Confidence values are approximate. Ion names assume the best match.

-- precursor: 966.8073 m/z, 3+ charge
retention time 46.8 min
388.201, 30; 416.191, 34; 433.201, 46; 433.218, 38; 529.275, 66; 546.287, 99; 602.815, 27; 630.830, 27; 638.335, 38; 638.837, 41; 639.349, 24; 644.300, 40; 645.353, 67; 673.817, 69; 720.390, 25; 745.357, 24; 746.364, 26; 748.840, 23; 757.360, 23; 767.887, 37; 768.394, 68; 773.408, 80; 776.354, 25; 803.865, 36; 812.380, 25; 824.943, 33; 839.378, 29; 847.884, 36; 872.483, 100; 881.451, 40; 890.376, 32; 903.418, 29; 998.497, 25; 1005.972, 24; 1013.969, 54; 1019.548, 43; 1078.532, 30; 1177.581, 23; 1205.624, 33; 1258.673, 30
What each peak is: 433.201 [y3 +EER], 546.287 [y4 +L], 645.353 [y5 +V], 773.408 [y6 +Q], 872.483 [y7 +V], 1019.548 [y8 +F], 602.815 [y10++ +GQ], 638.335 [y11++ +A], 767.887 [y13++ +MQ], 998.497 [y17++], 416.191 [b4], 529.275 [b5 +L], 644.300 [b6 +D], 745.357 [b7 +T], 903.418 [b9 +GT], 638.837 [y11++ M+1], 768.394 [y13++ M+1]
Ranking:
* GTAWLDTGTFNSLMQAGQFVQVLEER [85%]
* GTAWLDTGTFNSLMQAGQFVQVIEER [10%]
These differ only by I and L, which have the same mass.
Calculated mass: 2897.4018 Da | Backbone bonds with an ion: 14 of 25 | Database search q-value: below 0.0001

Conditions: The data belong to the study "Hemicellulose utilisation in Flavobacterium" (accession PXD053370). The material is from Flavobacterium sp. F52. Experimental condition: strain: DSM2064 (UW101); material: whole cells; medium: minimal A medium with glucose. For digestion, trypsin was used. Source instrument: Orbitrap Fusion.